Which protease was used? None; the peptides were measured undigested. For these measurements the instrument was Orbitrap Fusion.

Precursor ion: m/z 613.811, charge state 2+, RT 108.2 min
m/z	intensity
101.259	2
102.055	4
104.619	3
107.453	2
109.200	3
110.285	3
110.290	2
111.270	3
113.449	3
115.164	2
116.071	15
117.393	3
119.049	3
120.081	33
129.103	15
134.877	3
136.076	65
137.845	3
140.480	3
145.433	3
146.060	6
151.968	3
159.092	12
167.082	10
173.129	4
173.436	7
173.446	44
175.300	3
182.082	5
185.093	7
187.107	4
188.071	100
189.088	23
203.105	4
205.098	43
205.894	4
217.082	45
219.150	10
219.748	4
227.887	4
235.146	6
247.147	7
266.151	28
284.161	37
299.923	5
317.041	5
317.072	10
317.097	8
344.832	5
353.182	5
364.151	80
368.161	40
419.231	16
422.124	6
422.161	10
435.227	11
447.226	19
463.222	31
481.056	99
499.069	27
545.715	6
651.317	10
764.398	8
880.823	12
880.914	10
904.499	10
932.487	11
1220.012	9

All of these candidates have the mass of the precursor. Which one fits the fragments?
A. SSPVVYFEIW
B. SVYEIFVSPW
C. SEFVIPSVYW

C, which is SEFVIPSVYW. Ion matches (b and y): 2 for A, 2 for B and 7 for C.

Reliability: confident, 99%
Annotation:
- 364.15: b3
- 136.08: imm(Y)
- 217.08: b2
- 205.10: y1
- 368.16: y2
- 284.16: internal PSV
- 120.08: imm(F)
- 463.22: b4
- 266.15: internal PSV-H2O
- 189.09: a2
- 447.23: internal PSVY
- 159.09: imm(W)
- 435.23: a4
- 651.32: y5
- 764.40: y6
- 102.06: imm(E)